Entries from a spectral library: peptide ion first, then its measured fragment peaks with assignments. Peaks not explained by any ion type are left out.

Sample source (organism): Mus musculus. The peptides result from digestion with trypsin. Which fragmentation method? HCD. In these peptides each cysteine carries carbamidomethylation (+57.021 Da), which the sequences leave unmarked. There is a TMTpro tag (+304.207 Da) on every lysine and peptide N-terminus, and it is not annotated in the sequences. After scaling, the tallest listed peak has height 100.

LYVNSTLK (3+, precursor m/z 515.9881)
136.076 10 [immonium Y]
161.092 2 [internal ST-CO]
171.076 4 [internal ST-H2O]
184.072 9 [internal NS-H2O]
189.087 2 [internal ST]
202.082 3 [internal NS]
214.119 7 [internal VN]
282.706 5 [y2++]
305.214 6 [whole tag]
390.304 3 [a1]
418.298 24 [b1]
451.320 100 [y1]
553.368 4 [a2]
564.404 61 [y2]
581.362 78 [b2]
652.435 4 [a3]
665.452 14 [y3]
680.430 55 [b3]
752.483 9 [y4]
766.479 2 [a4]
794.473 23 [b4]
848.517 2 [y5-H2O]
863.494 14 [b5-H2O]
866.525 3 [y5]
881.505 6 [b5]
964.542 11 [b6-H2O]
965.531 5 [b6-NH3]
982.553 4 [b6]
Probability correct: 99%